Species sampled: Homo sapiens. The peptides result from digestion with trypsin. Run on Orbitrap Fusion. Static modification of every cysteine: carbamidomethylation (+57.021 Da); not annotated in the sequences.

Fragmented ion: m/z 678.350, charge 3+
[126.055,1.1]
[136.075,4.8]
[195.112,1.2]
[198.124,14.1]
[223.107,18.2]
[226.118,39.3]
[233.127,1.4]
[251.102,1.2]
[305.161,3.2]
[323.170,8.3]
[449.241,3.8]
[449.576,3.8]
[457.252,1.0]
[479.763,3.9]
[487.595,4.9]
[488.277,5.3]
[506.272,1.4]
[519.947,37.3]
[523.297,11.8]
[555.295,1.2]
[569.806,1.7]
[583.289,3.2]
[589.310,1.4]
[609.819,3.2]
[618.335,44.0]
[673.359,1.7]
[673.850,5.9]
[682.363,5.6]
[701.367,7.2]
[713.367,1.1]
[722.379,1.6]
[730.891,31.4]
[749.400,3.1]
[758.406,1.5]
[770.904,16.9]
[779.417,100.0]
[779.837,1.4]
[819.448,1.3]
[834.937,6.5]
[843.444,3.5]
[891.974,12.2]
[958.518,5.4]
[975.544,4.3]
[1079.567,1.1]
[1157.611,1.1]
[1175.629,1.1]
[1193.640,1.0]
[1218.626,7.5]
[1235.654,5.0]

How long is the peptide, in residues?
A total of 18 residues.

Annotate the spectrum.
779.417: y14++
618.335: y11++
226.118: int(PQ)
730.891: y13++
223.107: a2
770.904: y14-NH3++
198.124: int(PQ-CO)
891.974: y16++
523.297: y5
323.170: int(PQP)
1218.626: y11-NH3
834.937: y15-NH3++
673.850: y12-NH3++
682.363: y12++
958.518: y9-NH3
488.277: y9++
1235.654: y11
136.075: immonium Y
975.544: y9
479.763: y9-NH3++
843.444: y15++
609.819: y11-NH3++
583.289: int(PPQPY)
569.806: y10++
722.379: y13-NH3++
506.272: y5-NH3
251.102: b2
195.112: int(PP)
713.367: int(PYPAQR)

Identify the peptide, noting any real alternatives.
* SYPQPPQPYPAQRPPGPR (prob. 0.99)

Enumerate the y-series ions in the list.
y5, y9, y10, y11, y12, y13, y14, y15 and y16.

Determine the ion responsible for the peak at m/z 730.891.
The ion observed at m/z 730.891 is y13++. It represents the last 13 residues (PQPYPAQRPPGPR), charge 2+.

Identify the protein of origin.
Kinesin-like protein KIF1C (KIF1C, O43896), residues 1060 to 1077.

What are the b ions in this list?
b2.